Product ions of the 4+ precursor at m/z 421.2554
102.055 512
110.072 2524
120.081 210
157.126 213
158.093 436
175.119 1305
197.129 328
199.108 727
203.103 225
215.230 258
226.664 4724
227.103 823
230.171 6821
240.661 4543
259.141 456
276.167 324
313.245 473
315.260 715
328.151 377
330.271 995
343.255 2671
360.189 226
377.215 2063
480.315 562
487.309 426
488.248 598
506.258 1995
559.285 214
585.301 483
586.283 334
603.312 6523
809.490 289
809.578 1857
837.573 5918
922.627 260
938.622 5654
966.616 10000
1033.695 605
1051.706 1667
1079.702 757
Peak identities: 966.616 -> b4; 230.171 -> whole tag; 603.312 -> y5; 837.573 -> b3; 938.622 -> a4; 240.661 -> b2 2+; 343.255 -> b1; 110.072 -> imm(H); 377.215 -> y3; 506.258 -> y4; 809.578 -> a3; 1051.706 -> a5; 175.119 -> y1; 227.103 -> internal PE; 1079.702 -> b5; 199.108 -> internal PE-CO; 315.260 -> a1; 488.248 -> y4-H2O; 480.315 -> b2; 102.055 -> imm(E); 585.301 -> y5-H2O; 259.141 -> y2-NH3; 158.093 -> y1-NH3; 487.309 -> internal K[+229.1629]E; 328.151 -> internal PET; 586.283 -> y5-NH3; 276.167 -> y2; 360.189 -> y3-NH3; 203.103 -> internal TT
Peptide: [+229.1629]-LHK[+229.1629]EIPETTR
Probability correct: 0.99
Next best: n/a
Mods: a TMT 6/10/11-plex tag on the N-terminus and a TMT 6/10/11-plex tag on K3
Formula: C69[13C]8H130N18[15N]2O21
Calculated mass: 1680.9928 Da
Matched intensity: 88%
Source protein: U4/U6 small nuclear ribonucleoprotein Prp4 (PRPF4, O43172)
Location: 198-207
Protein's organism: Homo sapiens
Observed mass: 1680.992 Da

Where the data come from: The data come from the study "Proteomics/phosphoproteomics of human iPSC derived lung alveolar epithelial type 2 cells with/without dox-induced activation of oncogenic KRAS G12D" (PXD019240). Origin (species): Homo sapiens. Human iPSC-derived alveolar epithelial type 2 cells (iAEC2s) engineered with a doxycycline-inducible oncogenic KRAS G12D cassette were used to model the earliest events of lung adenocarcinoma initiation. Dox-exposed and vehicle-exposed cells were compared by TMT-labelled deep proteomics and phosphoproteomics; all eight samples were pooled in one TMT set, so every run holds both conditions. Experimental condition: strain: iPSC line with NKX2-1 GFP and SFTPC tdTomato reporters; material: iPSC-derived alveolar epithelial type 2 cells; genotype: doxycycline-inducible KRAS G12D in AAVS1; extract: whole proteome; tmt mix: doxycycline vs vehicle. The proteins were cleaved with trypsin. Data acquired on Q Exactive HF-X. Peaks come from MaxQuant's processed lists, in which most multiply charged fragments are given as 1+.